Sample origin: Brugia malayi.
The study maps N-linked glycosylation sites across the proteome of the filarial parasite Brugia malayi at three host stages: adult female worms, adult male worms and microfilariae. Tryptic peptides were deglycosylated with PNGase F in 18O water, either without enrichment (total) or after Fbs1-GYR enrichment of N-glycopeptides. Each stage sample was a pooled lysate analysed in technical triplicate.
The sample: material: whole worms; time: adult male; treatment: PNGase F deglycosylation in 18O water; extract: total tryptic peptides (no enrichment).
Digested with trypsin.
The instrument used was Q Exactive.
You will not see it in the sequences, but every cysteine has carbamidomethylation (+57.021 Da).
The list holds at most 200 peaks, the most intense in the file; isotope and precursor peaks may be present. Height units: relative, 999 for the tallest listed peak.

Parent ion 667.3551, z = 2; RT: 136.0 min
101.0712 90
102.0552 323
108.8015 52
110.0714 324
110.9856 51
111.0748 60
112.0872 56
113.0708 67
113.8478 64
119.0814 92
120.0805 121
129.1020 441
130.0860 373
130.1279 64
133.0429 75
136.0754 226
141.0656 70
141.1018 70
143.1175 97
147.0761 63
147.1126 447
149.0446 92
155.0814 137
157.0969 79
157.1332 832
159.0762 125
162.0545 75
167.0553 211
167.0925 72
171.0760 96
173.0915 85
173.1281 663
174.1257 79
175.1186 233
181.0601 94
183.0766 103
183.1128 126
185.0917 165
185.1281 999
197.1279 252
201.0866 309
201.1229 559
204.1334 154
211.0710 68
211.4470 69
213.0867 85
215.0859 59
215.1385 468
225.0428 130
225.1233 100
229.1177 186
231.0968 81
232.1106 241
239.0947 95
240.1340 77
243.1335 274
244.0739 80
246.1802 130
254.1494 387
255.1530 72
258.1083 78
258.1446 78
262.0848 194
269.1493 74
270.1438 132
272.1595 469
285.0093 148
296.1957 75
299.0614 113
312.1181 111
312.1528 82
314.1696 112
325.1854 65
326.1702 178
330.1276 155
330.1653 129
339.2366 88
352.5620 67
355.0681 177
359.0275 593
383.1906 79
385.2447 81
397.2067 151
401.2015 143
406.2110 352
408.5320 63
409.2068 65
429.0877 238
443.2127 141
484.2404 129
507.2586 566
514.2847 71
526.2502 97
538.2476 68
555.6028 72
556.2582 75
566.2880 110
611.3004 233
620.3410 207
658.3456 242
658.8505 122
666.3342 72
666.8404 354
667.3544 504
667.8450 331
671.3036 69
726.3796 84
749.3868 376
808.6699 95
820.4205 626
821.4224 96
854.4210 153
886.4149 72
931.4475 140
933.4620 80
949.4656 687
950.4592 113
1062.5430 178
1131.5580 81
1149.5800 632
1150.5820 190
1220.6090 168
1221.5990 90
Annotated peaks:
147.1126 y1 +K
246.1802 y2 +V
406.2110 y3 +C
507.2586 y4 +T
620.3410 y5 +L
749.3868 y6 +E
820.4205 y7 +A
949.4656 y8 +E
1062.5430 y9 +L
1149.5800 y10 +S
1220.6090 y11 +A
185.1281 b2 +IA
272.1595 b3 +S
385.2447 b4 +L
514.2847 b5 +E
129.1020 y1-H2O
130.0860 y1-NH3
931.4475 y8-H2O
1131.5580 y10-H2O
566.2880 y10-H2O++
254.1494 b3-H2O
157.1332 a2
658.3456 precursor-H2O++
667.3544 precursor++
141.0656 internal AS-H2O
159.0762 internal AS
173.0915 internal EA-CO
173.1281 internal SL-CO
183.0766 internal EA-H2O
183.1128 internal SL-H2O
197.1279 internal LT-H2O
201.0866 internal EA
201.1229 internal SL
215.1385 internal LT
225.1233 internal LE-H2O
243.1335 internal LE
244.0739 internal TC-H2O
262.0848 internal TC
312.1181 internal EAE-H2O
312.1528 internal SLE-H2O
314.1696 internal LEA
330.1276 internal EAE
330.1653 internal SLE
401.2015 internal ASLE
443.2127 internal LEAE
102.0552 imm. E
133.0429 imm. C(cam)
255.1530 b3-H2O 13C
658.8505 precursor-H2O++ 13C
821.4224 y7 13C
1150.5820 y10 13C
ID: IASLEAELTCVK (secure)
Modifications: only the fixed ones
Elemental formula: C57H100N14O20S
Intensity explained: 62%
Cleavages seen: 11 of 11
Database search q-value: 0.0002
Protein: TAR DNA-binding protein 43 N-terminal domain-containing protein (Bm9363, A0A4E9F1C6)
Species: Brugia malayi